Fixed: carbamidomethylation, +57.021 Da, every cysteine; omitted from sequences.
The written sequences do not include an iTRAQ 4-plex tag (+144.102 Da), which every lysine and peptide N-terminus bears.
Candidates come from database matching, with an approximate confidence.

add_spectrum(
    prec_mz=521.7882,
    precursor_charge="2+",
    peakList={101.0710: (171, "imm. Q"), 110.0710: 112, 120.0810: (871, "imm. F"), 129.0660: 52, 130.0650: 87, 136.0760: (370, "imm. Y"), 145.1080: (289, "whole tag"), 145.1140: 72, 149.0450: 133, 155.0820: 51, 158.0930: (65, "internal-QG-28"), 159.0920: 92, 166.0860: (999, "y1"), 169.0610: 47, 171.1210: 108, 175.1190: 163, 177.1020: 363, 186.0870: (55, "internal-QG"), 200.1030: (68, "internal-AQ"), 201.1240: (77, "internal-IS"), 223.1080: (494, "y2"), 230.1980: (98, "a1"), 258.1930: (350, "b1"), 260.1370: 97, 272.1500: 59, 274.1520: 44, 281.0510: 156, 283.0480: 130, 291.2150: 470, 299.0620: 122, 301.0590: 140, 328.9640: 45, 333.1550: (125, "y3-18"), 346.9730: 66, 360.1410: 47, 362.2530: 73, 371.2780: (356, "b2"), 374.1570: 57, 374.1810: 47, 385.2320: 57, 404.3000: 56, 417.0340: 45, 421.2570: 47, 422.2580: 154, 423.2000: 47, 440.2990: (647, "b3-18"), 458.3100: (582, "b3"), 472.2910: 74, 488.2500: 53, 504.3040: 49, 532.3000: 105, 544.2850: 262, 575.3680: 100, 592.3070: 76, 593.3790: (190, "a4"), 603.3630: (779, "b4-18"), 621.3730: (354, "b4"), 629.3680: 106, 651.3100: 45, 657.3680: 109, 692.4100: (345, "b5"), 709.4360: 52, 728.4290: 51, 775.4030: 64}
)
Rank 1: IISYAQGF
Reliability: 0.99
Other possibilities: nothing close
Modified residues: only the fixed ones | Elemental formula: C47[13C]3H75N10[15N]O13 | Mass error: +0.2 ppm | Bond coverage: 7 of 7 | Protein: 6-phosphogluconate dehydrogenase, decarboxylating (Pgd, Q9DCD0) | Residues: 332-339 | Organism: Mus musculus | Neutral mass: 1041.562 Da | Cleavage: one end was not made by the enzyme

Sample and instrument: The sample was sourced from Mus musculus. Conditions of this sample: material: sperm; itraq mix: Cmtm4 knockout and wild type. The protease used was trypsin. The mass spectrometer was Q Exactive.